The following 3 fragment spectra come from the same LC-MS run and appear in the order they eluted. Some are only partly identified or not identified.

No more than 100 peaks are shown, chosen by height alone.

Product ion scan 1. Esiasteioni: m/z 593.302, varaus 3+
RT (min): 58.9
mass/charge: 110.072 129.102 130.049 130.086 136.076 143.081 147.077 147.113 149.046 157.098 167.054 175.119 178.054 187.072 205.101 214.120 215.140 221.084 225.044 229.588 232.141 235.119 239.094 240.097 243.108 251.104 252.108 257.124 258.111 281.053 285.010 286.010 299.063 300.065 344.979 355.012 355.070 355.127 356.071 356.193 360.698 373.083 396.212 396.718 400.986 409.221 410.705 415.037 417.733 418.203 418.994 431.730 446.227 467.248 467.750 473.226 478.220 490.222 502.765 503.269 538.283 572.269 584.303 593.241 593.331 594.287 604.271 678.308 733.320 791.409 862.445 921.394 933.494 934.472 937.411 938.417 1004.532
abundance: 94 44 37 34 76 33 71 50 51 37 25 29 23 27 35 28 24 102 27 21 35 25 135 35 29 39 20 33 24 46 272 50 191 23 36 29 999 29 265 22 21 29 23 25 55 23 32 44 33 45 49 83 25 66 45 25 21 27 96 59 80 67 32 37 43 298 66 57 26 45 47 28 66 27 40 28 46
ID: LAQQHAAAAAAAAAATNQQ - 0.90
Protein's organism: Mus musculus
Matched peaks:
ion	m/z
Imm-H	110.072
y1-NH3	130.049
y1	147.077
y2-H2O	257.124
y2-NH3	258.111
b7²⁺	360.698
b8²⁺	396.212
b9²⁺	431.730
b10²⁺	467.248
b10²⁺+i	467.750
y4	490.222
b11²⁺	502.765
b11²⁺+i	503.269
b12²⁺	538.283
b8	791.409
b9	862.445
b10	933.494
b11	1004.532

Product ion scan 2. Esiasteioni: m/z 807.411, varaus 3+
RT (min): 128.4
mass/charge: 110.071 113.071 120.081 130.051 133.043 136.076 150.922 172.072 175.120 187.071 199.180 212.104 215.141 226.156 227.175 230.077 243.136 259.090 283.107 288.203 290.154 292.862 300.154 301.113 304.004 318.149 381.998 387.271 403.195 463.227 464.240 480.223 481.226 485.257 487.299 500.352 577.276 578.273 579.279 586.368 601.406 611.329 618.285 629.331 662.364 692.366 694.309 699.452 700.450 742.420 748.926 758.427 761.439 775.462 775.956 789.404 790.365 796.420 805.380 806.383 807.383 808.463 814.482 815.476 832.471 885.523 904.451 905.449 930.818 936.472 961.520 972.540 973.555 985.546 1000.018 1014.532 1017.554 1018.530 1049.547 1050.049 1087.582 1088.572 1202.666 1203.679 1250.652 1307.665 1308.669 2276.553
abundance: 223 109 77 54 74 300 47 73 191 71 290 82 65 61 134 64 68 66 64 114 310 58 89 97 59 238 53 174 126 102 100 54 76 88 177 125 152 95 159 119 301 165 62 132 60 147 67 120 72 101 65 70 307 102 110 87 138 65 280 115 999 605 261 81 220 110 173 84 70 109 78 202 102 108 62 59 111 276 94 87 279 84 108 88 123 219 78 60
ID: [Carbamidomethyl]-M[Oxidation]LPTIIADNAGYDSADLVAQLR - 0.60
Matched peaks:
ion	m/z
Imm-Y	136.076
y1	175.120
y2	288.203
a2	290.154
int(IAD)	300.154
int(ADN)	301.113
b2	318.149
y4	487.299
y5	586.368
b5-H2O	611.329
b5	629.331
y6	699.452
y6+i	700.450
b6	742.420
y7	814.482
y8	885.523
y9	972.540
y10	1087.582
y11	1250.652
y12	1307.665
y12+i	1308.669

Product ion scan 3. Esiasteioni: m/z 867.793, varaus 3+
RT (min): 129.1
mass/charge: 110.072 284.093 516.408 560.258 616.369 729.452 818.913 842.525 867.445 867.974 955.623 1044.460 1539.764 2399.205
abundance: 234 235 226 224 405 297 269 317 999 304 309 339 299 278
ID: VATAQDDITGDGTTSNVLIIGE[Carbamidomethyl]LLK - 0.30; else VATAQDDITGDGTTSNVLIIGELLK[Carbamidomethyl] - 0.10
Matched peaks, assuming the first:
ion	m/z
y5	616.369
y6	729.452
y7	842.525
y8	955.623

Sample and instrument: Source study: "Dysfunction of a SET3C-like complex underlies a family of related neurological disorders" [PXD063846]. The sample is from Mus musculus. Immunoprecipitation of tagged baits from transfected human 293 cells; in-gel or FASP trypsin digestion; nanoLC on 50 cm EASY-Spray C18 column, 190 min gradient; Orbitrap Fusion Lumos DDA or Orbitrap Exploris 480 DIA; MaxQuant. Conditions of this sample: strain: Flp-In T-REx 293; material: cells; genotype: TBLR1 knockout; treatment: bait: wild-type TBLR1-mCherry. Cleaved with trypsin. Fragmentation | HCD.